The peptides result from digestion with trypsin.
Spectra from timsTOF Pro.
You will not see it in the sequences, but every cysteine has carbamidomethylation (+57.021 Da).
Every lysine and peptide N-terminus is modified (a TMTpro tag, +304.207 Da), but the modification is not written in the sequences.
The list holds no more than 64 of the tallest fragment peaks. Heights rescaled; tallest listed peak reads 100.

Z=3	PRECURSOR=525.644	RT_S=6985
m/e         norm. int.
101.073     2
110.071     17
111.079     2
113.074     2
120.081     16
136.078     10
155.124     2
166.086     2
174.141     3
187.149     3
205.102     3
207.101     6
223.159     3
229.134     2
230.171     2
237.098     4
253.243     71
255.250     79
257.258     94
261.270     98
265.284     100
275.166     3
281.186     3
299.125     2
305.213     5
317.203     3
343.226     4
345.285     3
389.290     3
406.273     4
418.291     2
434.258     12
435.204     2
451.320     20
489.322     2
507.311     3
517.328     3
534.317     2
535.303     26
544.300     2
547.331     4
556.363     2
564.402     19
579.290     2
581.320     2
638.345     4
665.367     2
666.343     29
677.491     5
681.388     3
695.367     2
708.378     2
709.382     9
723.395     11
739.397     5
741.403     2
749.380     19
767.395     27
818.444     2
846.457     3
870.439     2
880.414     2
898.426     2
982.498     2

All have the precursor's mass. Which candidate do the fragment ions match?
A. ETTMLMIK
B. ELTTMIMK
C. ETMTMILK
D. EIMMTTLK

Option C. Matches (b and y ions) = 5 for A, 3 for B, 8 for C and 4 for D.

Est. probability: 0.99
Assigned peaks:
305.213 whole tag
434.258 b1
451.320 y1
507.311 a2
535.303 b2
564.402 y2
638.345 a3
666.343 b3
677.491 y3
739.397 a4
749.380 b4-H2O
767.395 b4
870.439 a5
880.414 b5-H2O
898.426 b5